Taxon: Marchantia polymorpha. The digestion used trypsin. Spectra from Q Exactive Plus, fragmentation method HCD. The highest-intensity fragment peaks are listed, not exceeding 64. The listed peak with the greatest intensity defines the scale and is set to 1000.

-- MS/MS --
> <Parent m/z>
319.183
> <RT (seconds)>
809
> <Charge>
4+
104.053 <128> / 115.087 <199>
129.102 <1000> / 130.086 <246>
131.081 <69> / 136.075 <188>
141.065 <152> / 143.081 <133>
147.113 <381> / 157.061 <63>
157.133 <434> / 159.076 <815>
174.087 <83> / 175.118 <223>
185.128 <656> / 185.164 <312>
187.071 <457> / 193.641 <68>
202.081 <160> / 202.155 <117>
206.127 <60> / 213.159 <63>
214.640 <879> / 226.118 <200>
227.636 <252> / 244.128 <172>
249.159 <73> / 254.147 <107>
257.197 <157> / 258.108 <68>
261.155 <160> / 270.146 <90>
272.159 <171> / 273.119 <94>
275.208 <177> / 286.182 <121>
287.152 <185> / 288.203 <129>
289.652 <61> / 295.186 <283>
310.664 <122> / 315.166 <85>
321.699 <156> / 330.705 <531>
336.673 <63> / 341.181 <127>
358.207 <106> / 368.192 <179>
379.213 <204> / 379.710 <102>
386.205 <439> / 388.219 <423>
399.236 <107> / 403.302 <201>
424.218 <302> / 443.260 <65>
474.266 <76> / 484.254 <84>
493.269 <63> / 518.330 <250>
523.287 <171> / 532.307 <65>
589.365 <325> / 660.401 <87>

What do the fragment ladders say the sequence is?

The precursor m/z of 319.183 at charge 4+ translates to a neutral mass of 1272.703 Da.

y ions in order from the C-terminus, measured from water plus a proton (19.018):
y1 147.113: +128.095 = K
y2 275.208: +128.095 = K
y3 403.302: +128.094 = K
y4 518.330: +115.028 = D
y5 589.365: +71.035 = A
y6 660.401: +71.036 = A
Final y -> MH+: 613.31 = a gap of unknown composition

b ions, from the N-terminus, starting at a proton (1.007):
b2 185.128: +184.121 = a gap that fits A + L/I (order open)
b3 272.159: +87.031 = S
b4 386.205: +114.046 = N

The complement of y 660.401 lies 228.11 from b 386.205: a gap that fits D + L/I, or E + V, or M + P (order open)

Putting the steps together: {184.121}SN{228.11}AADKKK. This is not a full sequence.

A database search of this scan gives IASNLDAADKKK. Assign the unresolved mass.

IA accounts for the 184.121 gap (calc. 184.121).
LD accounts for the 228.11 gap (calc. 228.111).
Total: 1272.704 Da calculated, 1272.703 Da from the precursor.

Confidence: very high
Peak identities: 147.113 [y1]; 275.208 [y2]; 403.302 [y3]; 202.155 [y3^2+]; 518.330 [y4]; 589.365 [y5]; 295.186 [y5^2+]; 660.401 [y6]; 330.705 [y6^2+]; 388.219 [y7^2+]; 185.128 [b2]; 272.159 [b3]; 386.205 [b4]; 129.102 [y1-18]; 130.086 [y1-17]; 257.197 [y2-18]; 193.641 [y3-17^2+]; 286.182 [y5-18^2+]; 321.699 [y6-18^2+]; 379.213 [y7-18^2+]; 379.710 [y7-17^2+]; 493.269 [y9-17^2+]; 254.147 [b3-18]; 368.192 [b4-18]; 157.133 [a2]; 358.207 [a4]; 115.087 [int(AA-28)]; 131.081 [int(AS-28)]; 141.065 [int(AS-18)]; 143.081 [int(AA)]; 159.076 [int(AS)]; 174.087 [int(SN-28)]; 187.071 [int(DA)]; 202.081 [int(SN)]; 244.128 [int(DK)]; 258.108 [int(DAA)]; 273.119 [int(ASN)]; 315.166 [int(SNL)]; 443.260 [int(ADKK)]